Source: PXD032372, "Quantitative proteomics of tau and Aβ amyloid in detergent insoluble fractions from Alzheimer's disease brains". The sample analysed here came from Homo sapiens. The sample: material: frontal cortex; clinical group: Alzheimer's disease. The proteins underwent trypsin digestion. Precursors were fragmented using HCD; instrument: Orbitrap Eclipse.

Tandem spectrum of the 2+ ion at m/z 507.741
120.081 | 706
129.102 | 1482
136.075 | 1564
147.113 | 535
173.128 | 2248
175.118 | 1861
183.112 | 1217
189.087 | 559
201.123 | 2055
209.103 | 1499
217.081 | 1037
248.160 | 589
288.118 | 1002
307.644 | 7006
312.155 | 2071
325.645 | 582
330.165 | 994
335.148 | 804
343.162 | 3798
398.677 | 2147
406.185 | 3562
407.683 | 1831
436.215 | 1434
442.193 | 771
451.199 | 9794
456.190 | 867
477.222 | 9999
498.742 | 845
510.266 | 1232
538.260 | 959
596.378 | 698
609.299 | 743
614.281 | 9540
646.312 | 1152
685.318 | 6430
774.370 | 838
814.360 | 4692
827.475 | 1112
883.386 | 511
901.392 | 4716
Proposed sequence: LSEAHAAC(+57.02)R, confident, 99%
Elemental formula: C40H67N15O14S; Calculated monoisotopic mass: 1013.4713 Da; Cleavages seen: 8 of 8; From protein: Hyaluronan and proteoglycan link protein 2 (HAPLN2, Q9GZV7); Position in protein: 258-266; Residues whose order the peaks leave open: none
Peaks accounted for: 175.118 y1 +R, 335.148 y2 +C(+57.02), 406.185 y3 +A, 477.222 y4 +A, 614.281 y5 +H, 307.644 y5(2+), 685.318 y6 +A, 343.162 y6(2+), 814.360 y7 +E, 407.683 y7(2+), 901.392 y8 +S, 451.199 y8(2+), 201.123 b2 +LS, 330.165 b3 +E, 538.260 b5 +AH, 609.299 b6 +A, 398.677 y7-18(2+), 883.386 y8-18, 442.193 y8-18(2+), 183.112 b2-18, 312.155 b3-18, 173.128 a2, 510.266 a5, 189.087 int SE-28, 209.103 int AH, 217.081 int SE, 288.118 int SEA